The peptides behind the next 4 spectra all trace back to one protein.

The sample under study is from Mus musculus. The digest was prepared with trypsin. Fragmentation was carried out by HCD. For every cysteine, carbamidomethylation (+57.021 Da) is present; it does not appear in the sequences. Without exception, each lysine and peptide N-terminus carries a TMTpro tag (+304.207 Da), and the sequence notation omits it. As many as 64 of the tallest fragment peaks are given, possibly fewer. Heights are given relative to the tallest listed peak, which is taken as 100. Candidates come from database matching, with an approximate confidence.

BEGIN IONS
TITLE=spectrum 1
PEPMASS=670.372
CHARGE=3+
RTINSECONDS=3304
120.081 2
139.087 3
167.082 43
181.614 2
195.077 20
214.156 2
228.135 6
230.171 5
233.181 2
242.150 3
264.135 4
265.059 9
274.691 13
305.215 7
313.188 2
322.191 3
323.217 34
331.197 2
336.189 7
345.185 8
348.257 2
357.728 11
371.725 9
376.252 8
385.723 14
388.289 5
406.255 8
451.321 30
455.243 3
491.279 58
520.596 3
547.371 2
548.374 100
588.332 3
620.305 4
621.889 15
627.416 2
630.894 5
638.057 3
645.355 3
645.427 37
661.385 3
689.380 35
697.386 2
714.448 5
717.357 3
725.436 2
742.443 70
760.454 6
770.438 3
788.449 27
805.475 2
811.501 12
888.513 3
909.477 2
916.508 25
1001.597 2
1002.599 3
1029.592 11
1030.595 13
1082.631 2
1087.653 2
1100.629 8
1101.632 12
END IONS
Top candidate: ADPTVQLAPS[+79.9663]PPK
Confidence in the match: high
Peak labels: y2 at 548.374; b2 at 491.279; y3 at 645.427; b4 at 689.380; y3^2 at 323.217; y1 at 451.321; b5 at 788.449; b6 at 916.508; y2^2 at 274.691; b7 M+1 at 1030.595; y5-H3PO4 at 811.501; b7 at 1029.592; y4-H3PO4^2 at 357.728; PS[+79.9663] internal at 265.059; y5-H3PO4^2 at 406.255; b8 at 1100.629; b1 at 376.252; intact tag at 305.215; VQ internal at 228.135; a5 at 760.454; y4-H3PO4 at 714.448; a6 at 888.513; y5^2 at 455.243; b5-H2O at 770.438; QL internal at 242.150; a4 at 661.385; b3 at 588.332; QLA internal at 313.188; y3-H2O at 627.416; QL-CO internal at 214.156; y5 at 909.477; a7 at 1001.597; a1 at 348.257

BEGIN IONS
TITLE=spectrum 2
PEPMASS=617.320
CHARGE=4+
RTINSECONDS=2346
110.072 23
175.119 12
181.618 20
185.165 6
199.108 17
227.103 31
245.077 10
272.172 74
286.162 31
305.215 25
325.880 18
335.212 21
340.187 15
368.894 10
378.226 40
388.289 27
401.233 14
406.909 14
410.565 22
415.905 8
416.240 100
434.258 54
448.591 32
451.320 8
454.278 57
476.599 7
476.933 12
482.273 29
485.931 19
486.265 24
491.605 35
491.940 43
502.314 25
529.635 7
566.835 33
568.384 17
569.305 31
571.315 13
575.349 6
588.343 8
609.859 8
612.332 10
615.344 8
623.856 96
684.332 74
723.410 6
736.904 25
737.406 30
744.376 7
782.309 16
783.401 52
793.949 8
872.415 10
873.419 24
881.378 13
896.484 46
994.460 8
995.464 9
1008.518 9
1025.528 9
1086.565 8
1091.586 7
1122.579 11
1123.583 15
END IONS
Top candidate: EHKENPELVDDLS[+79.9663]PR
Confidence in the match: high
Peak labels: b5^3 at 416.240; b5^2 at 623.856; y2 at 272.172; y6-H3PO4 at 684.332; y4-H3PO4 at 454.278; b1 at 434.258; y7-H3PO4 at 783.401; y8-H3PO4 at 896.484; b7^3 M+1 at 491.940; b4^3 at 378.226; b7^3 at 491.605; b4^2 at 566.835; b6^3 at 448.591; y5-H3PO4 at 569.305; b2^2 at 286.162; PE internal at 227.103; b7^2 M+1 at 737.406; b7^2 at 736.904; b3^2 at 502.314; intact tag at 305.215; immonium H at 110.072; b3^3 at 335.212; PE-CO internal at 199.108; y6 at 782.309; y10-H3PO4 M+1 at 1123.583; PEL internal at 340.187; b2 at 571.315; y7 at 881.378; y1 at 175.119; y10-H3PO4 at 1122.579; y9-H3PO4 at 1025.528; y8 M+1 at 995.464; b5-NH3^2 at 615.344; y8 at 994.460

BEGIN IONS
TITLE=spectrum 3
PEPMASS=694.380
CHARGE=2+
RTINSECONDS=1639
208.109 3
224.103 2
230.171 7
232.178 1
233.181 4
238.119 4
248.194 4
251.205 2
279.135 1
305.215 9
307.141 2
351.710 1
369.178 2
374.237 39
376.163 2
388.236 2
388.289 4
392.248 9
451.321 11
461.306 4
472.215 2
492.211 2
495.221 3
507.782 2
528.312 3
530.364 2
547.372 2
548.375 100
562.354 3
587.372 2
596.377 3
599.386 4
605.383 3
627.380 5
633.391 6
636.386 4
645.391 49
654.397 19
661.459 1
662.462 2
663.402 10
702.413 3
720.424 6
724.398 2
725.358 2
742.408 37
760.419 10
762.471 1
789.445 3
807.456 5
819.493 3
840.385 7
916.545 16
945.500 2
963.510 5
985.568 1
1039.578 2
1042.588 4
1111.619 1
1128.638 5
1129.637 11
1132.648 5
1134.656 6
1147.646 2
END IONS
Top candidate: S[+79.9663]PGVDPK
Confidence in the match: high
Peak labels: y2 at 548.375; parent-H3PO4^2 at 645.391; b5-H3PO4 at 742.408; y6 at 916.545; y1 at 451.321; y3 at 663.402; intact tag at 305.215; b5 at 840.385; b4-H3PO4 at 627.380; b3-H3PO4 at 528.312; y5 at 819.493; b4 at 725.358; y2-H2O at 530.364; b1 at 472.215; PGVD internal at 369.178; y4 at 762.471

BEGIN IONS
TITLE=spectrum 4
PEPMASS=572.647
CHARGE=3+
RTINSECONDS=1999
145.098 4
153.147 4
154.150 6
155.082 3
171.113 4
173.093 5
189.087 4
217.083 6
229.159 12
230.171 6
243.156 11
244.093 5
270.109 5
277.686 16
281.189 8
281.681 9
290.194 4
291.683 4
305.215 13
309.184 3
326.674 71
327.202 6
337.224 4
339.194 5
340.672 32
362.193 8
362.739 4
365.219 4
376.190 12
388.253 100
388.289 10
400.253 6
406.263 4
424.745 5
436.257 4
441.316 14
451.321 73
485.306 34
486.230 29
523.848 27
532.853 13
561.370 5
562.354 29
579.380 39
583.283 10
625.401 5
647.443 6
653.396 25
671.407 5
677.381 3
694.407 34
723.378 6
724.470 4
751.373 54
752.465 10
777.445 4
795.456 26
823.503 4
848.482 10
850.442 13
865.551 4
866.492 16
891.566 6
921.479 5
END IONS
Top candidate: T[+79.9663]PPAVATDQK
Confidence in the match: high
Peak labels: y1 at 451.321; b4 at 751.373; y2 at 579.380; b2-H3PO4 at 485.306; y3 at 694.407; b1 at 486.230; y2-NH3 at 562.354; y4 at 795.456; b4-H3PO4 at 653.396; y5 at 866.492; intact tag at 305.215; b5 at 850.442; b5-H3PO4 at 752.465; b2 at 583.283; y5-H2O at 848.482; y2-NH3^2 at 281.681; a4 at 723.378; TD internal at 217.083; AT internal at 173.093; DQ internal at 244.093; y3-NH3^2 at 339.194; b6 at 921.479; y2-H2O at 561.370; y5-H2O^2 at 424.745; b6-H3PO4 at 823.503; PPAV internal at 365.219; TD-CO internal at 189.087; y4-H2O at 777.445; AT-CO internal at 145.098; PPAVA internal at 436.257; y2^2 at 290.194; AV internal at 171.113; AT-H2O internal at 155.082; y3-NH3 at 677.381

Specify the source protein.
Protein piccolo (Pclo, Q9QYX7).